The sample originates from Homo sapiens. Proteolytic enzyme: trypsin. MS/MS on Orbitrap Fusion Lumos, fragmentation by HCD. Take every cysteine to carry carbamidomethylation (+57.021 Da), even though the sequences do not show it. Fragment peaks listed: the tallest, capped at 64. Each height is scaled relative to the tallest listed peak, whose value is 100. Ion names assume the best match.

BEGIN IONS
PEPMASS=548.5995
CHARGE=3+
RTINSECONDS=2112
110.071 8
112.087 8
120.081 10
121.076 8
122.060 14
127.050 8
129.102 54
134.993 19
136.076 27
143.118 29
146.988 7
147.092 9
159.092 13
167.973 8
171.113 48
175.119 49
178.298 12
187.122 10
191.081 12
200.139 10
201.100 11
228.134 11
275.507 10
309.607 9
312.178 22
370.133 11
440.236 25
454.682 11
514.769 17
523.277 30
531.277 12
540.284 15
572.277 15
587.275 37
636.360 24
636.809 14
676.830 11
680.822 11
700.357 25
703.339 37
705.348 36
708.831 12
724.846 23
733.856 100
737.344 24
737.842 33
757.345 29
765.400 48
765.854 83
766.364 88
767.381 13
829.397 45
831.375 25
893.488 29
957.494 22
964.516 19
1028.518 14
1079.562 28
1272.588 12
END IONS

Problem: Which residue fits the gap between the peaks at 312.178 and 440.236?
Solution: Observed difference: 128.058. Matching residue: glutamine (Q). Residue mass: 128.059.

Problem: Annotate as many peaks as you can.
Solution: 110.071 = imm(H), 112.087 = imm(R-NH3), 143.118 = a2, 171.113 = b2, 175.119 = y1, 200.139 = a3, 228.134 = b3, 312.178 = y2, 440.236 = y3, 514.769 = y8 2+, 523.277 = y4-CH4SO, 540.284 = y9-CH4SO 2+, 572.277 = y9 2+, 587.275 = y4, 636.360 = y5-CH4SO, 636.809 = y10 2+, 676.830 = y12-CH4SO 2+, 700.357 = y5, 708.831 = y12 2+, 733.856 = y14-CH4SO 2+, 737.344 = y13 2+, 737.842 = y13 2+ iso1, 757.345 = y14-NH3 2+, 765.400 = y6-CH4SO, 765.854 = y14 2+, 829.397 = y6, 957.494 = y7, 1079.562 = y9-CH4SO, 1272.588 = y10

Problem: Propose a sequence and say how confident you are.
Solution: LGGGSEDAKEIM(ox)QHR
Assignment confidence: 99%
Competing matches: nothing close